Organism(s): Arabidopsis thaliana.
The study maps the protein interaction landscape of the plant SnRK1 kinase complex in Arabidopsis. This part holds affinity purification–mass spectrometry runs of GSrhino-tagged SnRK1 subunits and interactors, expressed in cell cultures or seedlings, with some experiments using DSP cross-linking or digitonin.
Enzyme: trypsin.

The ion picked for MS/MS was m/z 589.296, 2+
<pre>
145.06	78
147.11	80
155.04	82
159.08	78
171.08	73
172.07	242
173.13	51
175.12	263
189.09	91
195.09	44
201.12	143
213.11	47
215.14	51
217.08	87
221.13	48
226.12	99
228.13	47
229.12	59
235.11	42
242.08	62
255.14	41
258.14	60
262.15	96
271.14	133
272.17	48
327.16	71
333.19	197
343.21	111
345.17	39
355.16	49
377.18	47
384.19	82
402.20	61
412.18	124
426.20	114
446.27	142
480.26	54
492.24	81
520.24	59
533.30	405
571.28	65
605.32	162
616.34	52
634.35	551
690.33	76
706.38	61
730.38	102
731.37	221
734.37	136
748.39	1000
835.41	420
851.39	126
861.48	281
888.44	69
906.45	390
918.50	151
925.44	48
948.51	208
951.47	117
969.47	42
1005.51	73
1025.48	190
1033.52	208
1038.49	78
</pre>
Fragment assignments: 145.06 -> b2, 171.08 -> int(TS-H2O), 173.13 -> int(SL-CO), 175.12 -> y1, 189.09 -> int(TS), 201.12 -> int(SL), 228.13 -> int(LN), 242.08 -> b3-H2O, 262.15 -> y2, 333.19 -> y3, 412.18 -> b5-H2O, 446.27 -> y4, 533.30 -> y5, 616.34 -> y6-H2O, 634.35 -> y6, 730.38 -> y7-H2O, 731.37 -> y7-NH3, 748.39 -> y7, 861.48 -> y8, 918.50 -> y9, 1033.52 -> y10
Candidate sequences: {"GSN[Deamidated]GLNTSLASR": 0.99}
Monoisotopic mass: 1176.5735 Da
Cleavages seen: 10 of 11
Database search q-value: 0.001
Precursor neutral mass: 1176.577 Da
Stretches of unproven order: G1-S2